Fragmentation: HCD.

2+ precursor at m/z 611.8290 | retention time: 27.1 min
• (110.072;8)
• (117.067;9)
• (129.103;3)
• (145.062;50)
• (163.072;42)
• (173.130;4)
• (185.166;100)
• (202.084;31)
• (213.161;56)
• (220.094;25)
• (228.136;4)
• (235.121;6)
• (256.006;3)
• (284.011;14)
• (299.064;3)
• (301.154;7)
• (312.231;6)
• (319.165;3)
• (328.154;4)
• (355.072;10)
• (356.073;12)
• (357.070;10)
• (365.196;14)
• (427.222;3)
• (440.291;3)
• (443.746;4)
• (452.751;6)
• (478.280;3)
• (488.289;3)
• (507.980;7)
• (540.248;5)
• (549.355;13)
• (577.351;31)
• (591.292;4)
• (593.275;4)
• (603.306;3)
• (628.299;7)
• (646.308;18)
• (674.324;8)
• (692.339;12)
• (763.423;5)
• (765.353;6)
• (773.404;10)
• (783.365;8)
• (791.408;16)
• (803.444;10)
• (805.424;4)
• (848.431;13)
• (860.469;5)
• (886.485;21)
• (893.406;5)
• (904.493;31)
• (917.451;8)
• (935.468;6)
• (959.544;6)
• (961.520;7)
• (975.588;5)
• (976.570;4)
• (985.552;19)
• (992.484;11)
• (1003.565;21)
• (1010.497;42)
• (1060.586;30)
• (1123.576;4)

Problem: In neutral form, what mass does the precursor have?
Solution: 1221.643 Da, which is the difference m/z − 1.00728 multiplied by 2.

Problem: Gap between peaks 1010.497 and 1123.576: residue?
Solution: The gap comes to 113.079. The residue that fits is leucine or isoleucine (L/I), residue mass 113.084.

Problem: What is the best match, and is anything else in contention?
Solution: VIVQHPETVGSG 0.99

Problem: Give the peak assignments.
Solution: 110.072 imm. H; 145.062 y2-H2O+; 163.072 y2+; 185.166 a2+; 202.084 y3-H2O+; 213.161 b2+; 220.094 y3+; 228.136 int. VQ; 235.121 int. HP; 301.154 y4-H2O+; 312.231 b3+; 319.165 y4+; 328.154 int. PET; 365.196 int. VQH; 427.222 int. PETV; 440.291 b4+; 443.746 b8-H2O++; 452.751 b8++; 478.280 int. IVQH; 549.355 a5+; 577.351 b5+; 628.299 y7-H2O+; 646.308 y7+; 765.353 y8-H2O+; 783.365 y8+; 803.444 b7+; 886.485 b8-H2O+; 904.493 b8+; 985.552 b9-H2O+; 992.484 y10-H2O+; 1003.565 b9+; 1010.497 y10+; 1060.586 b10+; 1123.576 y11+

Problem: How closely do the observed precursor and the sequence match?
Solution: The expected m/z is 611.8250, making the error +6.6 ppm.